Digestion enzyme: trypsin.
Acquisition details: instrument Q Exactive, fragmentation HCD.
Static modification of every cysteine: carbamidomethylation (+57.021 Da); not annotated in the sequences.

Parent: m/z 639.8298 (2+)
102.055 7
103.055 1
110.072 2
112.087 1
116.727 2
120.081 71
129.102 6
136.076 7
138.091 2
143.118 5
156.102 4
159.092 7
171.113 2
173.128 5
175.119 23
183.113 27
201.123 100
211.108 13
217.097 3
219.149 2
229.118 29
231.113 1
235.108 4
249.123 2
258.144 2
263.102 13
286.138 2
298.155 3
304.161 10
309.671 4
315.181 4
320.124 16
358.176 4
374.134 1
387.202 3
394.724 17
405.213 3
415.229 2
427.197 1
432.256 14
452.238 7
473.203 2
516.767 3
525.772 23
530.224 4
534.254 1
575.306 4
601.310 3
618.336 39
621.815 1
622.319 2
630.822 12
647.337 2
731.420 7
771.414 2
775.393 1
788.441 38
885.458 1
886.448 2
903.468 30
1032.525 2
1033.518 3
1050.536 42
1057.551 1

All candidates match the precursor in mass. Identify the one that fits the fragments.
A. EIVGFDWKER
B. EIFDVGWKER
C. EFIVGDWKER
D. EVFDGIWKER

Candidate D, EVFDGIWKER. Tally of matched b and y ions: 5 for A, 5 for B, 5 for C and 13 for D.

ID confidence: firm
Annotated peaks:
mz,ion
175.119,y1
304.161,y2
432.256,y3
618.336,y4
731.420,y5
788.441,y6
394.724,y6++
903.468,y7
452.238,y7++
1050.536,y8
525.772,y8++
575.306,y9++
229.118,b2
415.229,y3-NH3
601.310,y4-NH3
771.414,y6-NH3
885.458,y7-H2O
886.448,y7-NH3
1032.525,y8-H2O
1033.518,y8-NH3
516.767,y8-H2O++
211.108,b2-H2O
358.176,b3-H2O
473.203,b4-H2O
530.224,b5-H2O
102.055,a1
201.123,a2
630.822,prec-H2O++
143.118,internal GI-CO
171.113,internal GI
235.108,internal FD-CO
258.144,internal KE
263.102,internal FD
286.138,internal DGI
315.181,internal WK
320.124,internal FDG
112.087,immonium R-NH3
120.081,immonium F
159.092,immonium W